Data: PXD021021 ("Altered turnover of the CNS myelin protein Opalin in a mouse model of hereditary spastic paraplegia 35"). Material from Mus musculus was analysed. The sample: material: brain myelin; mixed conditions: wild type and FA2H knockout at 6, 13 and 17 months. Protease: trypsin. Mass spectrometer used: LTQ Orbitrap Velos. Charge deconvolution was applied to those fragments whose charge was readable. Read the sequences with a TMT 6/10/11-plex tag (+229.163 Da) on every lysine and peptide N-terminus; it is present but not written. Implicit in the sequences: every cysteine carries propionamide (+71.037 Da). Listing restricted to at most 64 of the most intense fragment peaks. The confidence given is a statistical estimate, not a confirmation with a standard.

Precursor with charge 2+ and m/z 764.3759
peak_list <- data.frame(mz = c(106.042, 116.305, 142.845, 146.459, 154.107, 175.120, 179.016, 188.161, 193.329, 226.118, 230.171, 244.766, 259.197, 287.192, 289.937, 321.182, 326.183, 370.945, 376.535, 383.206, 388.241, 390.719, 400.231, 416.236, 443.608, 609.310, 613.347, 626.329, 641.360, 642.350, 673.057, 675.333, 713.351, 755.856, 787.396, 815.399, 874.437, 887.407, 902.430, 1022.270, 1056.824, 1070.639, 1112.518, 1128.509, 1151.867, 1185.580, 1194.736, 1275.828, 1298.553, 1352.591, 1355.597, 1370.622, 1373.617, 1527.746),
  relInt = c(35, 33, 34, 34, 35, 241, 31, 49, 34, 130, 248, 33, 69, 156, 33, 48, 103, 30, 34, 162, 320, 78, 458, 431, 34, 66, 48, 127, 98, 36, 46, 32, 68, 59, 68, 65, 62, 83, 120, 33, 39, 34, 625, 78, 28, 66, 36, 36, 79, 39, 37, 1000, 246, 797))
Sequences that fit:
1) GEPQCSPEGPAR - very strong
Explained intensity: 61%
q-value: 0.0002
Protein match: Potassium/sodium hyperpolarization-activated cyclic nucleotide-gated channel 2 (Hcn2, O88703)
Residues: 85-96
Species: Mus musculus
Interpreted peaks: 175.120 is y1 | 226.118 is internal-PQ | 230.171 is intact tag | 259.197 is a1 | 287.192 is b1 | 326.183 is y3-NH3 | 383.206 is y4-NH3 | 388.241 is a2 | 400.231 is y4 | 416.236 is b2 | 626.329 is y6 | 787.396 is a5 | 815.399 is b5 | 874.437 is a6 | 887.407 is y8 | 902.430 is b6 | 1112.518 is y10 | 1527.746 is p